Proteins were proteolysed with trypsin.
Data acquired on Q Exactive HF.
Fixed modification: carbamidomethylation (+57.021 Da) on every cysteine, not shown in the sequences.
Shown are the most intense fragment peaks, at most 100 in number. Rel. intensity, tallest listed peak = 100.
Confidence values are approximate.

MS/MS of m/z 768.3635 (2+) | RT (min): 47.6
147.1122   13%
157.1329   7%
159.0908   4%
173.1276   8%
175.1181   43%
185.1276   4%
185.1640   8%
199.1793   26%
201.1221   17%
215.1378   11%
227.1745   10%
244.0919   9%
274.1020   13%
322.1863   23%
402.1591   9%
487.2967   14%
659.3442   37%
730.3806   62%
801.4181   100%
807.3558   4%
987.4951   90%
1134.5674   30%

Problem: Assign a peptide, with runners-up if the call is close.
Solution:
* TGDQFWAAGDQLAR 99%

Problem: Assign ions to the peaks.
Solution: [(157.1329, "internal-LA-CO"), (159.0908, "immonium W"), (175.1181, "y1+"), (185.1276, "internal-LA"), (244.0919, "internal-DQ"), (274.1020, "b3+"), (402.1591, "b4+"), (487.2967, "y4+"), (659.3442, "y6+"), (730.3806, "y7+"), (801.4181, "y8+"), (987.4951, "y9+"), (1134.5674, "y10+")]

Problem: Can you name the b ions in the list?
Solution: b3 and b4.

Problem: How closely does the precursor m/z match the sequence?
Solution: Theoretical m/z = 768.3655, thus error = -2.6 ppm.

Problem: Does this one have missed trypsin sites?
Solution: It has none.

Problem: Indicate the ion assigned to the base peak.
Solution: Peak m/z 801.4181 -> y8+: the last 8 residues (AAGDQLAR), charge 1+.